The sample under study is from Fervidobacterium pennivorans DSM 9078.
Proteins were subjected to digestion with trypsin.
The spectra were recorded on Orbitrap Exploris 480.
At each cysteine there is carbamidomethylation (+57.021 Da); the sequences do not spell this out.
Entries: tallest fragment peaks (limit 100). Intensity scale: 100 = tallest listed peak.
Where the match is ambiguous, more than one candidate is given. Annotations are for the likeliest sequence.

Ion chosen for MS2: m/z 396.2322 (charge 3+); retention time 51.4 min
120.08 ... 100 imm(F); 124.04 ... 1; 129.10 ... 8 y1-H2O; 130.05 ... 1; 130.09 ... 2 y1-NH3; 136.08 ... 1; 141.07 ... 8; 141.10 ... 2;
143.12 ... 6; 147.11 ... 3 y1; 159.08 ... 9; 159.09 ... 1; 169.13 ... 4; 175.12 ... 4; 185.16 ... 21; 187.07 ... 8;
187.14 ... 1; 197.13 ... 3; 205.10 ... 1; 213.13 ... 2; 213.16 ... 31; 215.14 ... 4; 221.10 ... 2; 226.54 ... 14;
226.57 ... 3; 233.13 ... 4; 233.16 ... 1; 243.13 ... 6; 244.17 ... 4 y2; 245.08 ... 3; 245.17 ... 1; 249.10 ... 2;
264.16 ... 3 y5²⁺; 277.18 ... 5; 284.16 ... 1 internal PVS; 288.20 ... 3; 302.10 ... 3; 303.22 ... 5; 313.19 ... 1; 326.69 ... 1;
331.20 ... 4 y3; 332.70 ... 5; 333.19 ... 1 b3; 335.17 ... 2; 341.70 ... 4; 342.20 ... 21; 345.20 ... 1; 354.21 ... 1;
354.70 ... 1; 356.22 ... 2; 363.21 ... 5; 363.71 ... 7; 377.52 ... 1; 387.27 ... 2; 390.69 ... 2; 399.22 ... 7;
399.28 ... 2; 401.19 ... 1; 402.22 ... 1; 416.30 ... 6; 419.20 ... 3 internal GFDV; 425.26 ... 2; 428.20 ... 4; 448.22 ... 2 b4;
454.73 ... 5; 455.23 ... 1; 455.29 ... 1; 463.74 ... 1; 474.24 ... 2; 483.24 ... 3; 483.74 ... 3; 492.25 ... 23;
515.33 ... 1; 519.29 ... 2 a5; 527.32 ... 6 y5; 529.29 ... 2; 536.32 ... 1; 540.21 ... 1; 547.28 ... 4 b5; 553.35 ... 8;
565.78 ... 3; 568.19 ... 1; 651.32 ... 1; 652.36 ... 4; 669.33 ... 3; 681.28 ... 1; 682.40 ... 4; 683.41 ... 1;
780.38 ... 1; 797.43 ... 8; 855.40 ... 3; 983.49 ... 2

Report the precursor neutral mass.
1185.675 Da = 3 × (m/z − 1.00728).

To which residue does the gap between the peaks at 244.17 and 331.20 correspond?
Observed 87.03, residue mass 87.03, matched to serine (S).

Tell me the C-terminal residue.
It is lysine (K).

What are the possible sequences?
KGFDVLPVSPK (99%)

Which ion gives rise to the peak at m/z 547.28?
At m/z 547.28: b5, corresponding to the first 5 residues (KGFDV), charge 1+.